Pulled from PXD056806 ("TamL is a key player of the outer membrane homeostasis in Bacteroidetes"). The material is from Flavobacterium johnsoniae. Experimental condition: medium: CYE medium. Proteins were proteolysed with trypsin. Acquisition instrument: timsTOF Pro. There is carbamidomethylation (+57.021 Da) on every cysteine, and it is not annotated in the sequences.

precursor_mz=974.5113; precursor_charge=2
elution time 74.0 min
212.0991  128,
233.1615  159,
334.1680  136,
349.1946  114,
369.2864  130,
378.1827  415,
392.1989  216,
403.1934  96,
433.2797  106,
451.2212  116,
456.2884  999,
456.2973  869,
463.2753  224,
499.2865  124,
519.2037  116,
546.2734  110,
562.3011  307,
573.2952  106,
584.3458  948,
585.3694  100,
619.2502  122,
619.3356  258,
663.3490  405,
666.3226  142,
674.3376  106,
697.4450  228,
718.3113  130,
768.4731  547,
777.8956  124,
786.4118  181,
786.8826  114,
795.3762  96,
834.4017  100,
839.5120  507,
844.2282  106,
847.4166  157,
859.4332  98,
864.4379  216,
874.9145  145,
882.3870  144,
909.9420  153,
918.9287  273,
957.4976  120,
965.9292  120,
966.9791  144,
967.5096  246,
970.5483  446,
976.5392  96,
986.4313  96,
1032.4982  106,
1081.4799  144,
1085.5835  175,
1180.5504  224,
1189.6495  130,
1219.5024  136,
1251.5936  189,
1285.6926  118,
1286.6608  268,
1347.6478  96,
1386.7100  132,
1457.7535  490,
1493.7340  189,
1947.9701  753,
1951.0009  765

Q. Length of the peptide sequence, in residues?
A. Peptide length = 18 residues.

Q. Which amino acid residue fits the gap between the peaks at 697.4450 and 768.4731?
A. A residue mass of 71.0371, that of alanine (A), matches the observed gap of 71.0281.

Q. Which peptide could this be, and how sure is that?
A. VMFIATSNNMAAIQPALR - firm

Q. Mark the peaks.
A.
584.3458  y5
456.2973  y4
768.4731  y7
839.5120  y8
1457.7535  y14
970.5483  y9
378.1827  b3
663.3490  b6
562.3011  b5
697.4450  y6
1180.5504  b11
392.1989  MFI internal
864.4379  b8
1251.5936  b12
847.4166  b8-NH3
1386.7100  y13
1285.6926  y12
1347.6478  b13-NH3